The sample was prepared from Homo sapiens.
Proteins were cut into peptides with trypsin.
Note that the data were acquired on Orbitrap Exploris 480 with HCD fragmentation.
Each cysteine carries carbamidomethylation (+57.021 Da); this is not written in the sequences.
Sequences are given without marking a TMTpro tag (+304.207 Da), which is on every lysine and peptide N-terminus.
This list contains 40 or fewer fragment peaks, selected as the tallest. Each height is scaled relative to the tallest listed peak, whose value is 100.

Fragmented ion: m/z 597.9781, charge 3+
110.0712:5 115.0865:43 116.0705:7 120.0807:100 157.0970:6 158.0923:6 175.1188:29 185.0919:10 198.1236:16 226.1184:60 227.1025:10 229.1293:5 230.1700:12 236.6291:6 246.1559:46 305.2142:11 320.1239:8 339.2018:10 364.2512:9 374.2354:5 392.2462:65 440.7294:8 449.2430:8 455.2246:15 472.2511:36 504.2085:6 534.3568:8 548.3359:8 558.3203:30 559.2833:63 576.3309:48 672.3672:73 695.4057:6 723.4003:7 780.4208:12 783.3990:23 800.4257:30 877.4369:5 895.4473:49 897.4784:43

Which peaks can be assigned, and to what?
ion	m/z
y1+ +R	175.1188
y2+ +A	246.1559
y4+ +PE	472.2511
y4++	236.6291
y5+ +S	559.2833
y6+ +L	672.3672
y7+ +Q	800.4257
y8+ +P	897.4784
y8++	449.2430
b1+ +S	392.2462
b3+ +PS	576.3309
b4+ +F	723.4003
b5+ +G	780.4208
b6+ +D	895.4473
y1-NH3+	158.0923
y2-NH3+	229.1293
y4-NH3+	455.2246
y7-NH3+	783.3990
y8-NH3++	440.7294
b3-H2O+	558.3203
b6-H2O+	877.4369
a1+	364.2512
a3+	548.3359
a4+	695.4057
internal PS-CO	157.0970
internal PS	185.0919
internal PQ-CO	198.1236
internal PQ	226.1184
internal PE	227.1025
internal FGD	320.1239
internal PQL	339.2018
internal PSFGD	504.2085
imm. F	120.0807
whole tag	305.2142

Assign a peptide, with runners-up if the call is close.
SPSFGDPQLSPEAR (confidence 0.99)

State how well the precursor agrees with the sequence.
From the calculated m/z, 597.9781, an error of +0.1 ppm follows.

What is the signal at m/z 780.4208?
The ion b5+ gives the peak at m/z 780.4208; it corresponds to the first 5 residues (SPSFG), charge 1+.